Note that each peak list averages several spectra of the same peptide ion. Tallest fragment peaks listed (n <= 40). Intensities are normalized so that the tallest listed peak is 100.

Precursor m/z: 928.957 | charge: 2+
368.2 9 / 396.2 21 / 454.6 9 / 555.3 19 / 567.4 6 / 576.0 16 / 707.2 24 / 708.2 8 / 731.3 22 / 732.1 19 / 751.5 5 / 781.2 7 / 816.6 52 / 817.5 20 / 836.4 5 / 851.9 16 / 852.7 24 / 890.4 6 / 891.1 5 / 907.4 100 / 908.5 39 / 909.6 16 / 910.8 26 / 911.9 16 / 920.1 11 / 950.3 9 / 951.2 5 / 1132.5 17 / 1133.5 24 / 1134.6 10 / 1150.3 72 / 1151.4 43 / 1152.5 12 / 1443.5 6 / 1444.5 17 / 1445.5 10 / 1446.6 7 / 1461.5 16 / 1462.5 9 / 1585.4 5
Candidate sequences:
#1 GPAAVPVDQDAGMGYRPR (prob. 0.90)
Modified residues: none | Chemical formula: C79H125N25O25S | Monoisotopic mass: 1855.8999 Da | Backbone bonds with an ion: 8 of 17 | Order not shown by the fragments: G1-P2, P6-D8, Q9-D10, G12-R16, P17-R18
Peak labels: 836.4: y7, 907.4: y8, 1150.3: y10, 576.0: y10 2+, 1461.5: y13, 731.3: y13 2+, 781.2: y14 2+, 816.6: y15 2+, 851.9: y16 2+, 396.2: b5, 707.2: b8, 950.3: b10, 1585.4: b16, 890.4: y8-NH3, 1132.5: y10-H2O, 1133.5: y10-NH3, 1443.5: y13-H2O, 1444.5: y13-NH3, 368.2: a5, 920.1: p-H2O 2+, 708.2: b8 iso1, 908.5: y8 iso1, 951.2: b10 iso1, 1134.6: y10-NH3 iso1, 1151.4: y10 iso1, 1445.5: y13-NH3 iso1, 1462.5: y13 iso1

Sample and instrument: The sample was taken from Schizosaccharomyces pombe. For these spectra the fragmentation method was CID. The fragment scans are low resolution (about ±0.5 m/z).